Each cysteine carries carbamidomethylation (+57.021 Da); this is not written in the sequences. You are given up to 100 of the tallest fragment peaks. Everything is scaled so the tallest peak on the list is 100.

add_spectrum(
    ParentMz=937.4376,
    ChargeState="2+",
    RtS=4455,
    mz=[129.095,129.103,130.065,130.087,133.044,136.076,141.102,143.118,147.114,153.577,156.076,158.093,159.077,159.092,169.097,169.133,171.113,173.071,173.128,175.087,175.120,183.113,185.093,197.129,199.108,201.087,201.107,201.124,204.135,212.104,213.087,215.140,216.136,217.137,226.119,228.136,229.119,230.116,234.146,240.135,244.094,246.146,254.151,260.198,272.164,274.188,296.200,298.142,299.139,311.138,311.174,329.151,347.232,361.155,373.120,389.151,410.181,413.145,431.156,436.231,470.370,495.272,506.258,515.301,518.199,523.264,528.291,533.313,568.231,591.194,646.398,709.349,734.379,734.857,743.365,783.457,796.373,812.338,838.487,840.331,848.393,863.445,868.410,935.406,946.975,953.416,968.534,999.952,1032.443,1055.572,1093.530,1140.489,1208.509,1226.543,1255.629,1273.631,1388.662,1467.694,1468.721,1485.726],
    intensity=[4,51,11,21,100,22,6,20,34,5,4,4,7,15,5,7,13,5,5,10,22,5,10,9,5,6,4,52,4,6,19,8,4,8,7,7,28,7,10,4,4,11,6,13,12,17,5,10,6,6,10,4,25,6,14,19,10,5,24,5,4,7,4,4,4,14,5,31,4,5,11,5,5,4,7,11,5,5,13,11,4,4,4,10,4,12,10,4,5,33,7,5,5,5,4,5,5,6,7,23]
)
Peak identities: y1-H2O 129.103; y1-NH3 130.087; imm C(cam) 133.044; y1 147.114; imm W 159.092; a2 201.124; b2 229.119; y2 260.198; y3 347.232; a3 361.155; int CPD 373.120; b3 389.151; int SGQH 410.181; int PDW[Dioxidation] 431.156; int GQHI 436.231; y4-H2O 515.301; y9++ 528.291; y4 533.313; int CPDW[Dioxidation] 591.194; y5 646.398; y12-NH3++ 734.857; y12++ 743.365; y6 783.457; y8 968.534; y9 1055.572; y10-H2O 1255.629; y10 1273.631; y11 1388.662; y12-H2O 1467.694; y12 1485.726
Candidate sequences:
1. DLCPDW[Dioxidation]SGQHIWSLK	good, 90%
Modified residues: dioxidation on W6 | Chemical formula: C83H120N22O26S | Calculated mass: 1872.8465 Da | Bond coverage: 12 of 14 | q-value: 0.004 | Neutral mass: 1872.861 Da

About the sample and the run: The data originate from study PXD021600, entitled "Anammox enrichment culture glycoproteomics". The study covers Candidatus Kuenenia stuttgartensis and Candidatus Brocadia sapporoensis. Bead-beating lysis, TCA precipitation, reduction/alkylation, trypsin digestion, HLB desalting, optional ZIC glycopeptide enrichment or in-gel digestion; nanoLC C18 on Q Exactive Plus, DDA top10 (MS2 17K or 140K resolution). Recorded for this sample: material: enrichment culture biomass. Digest: trypsin. How were the ions fragmented? By HCD.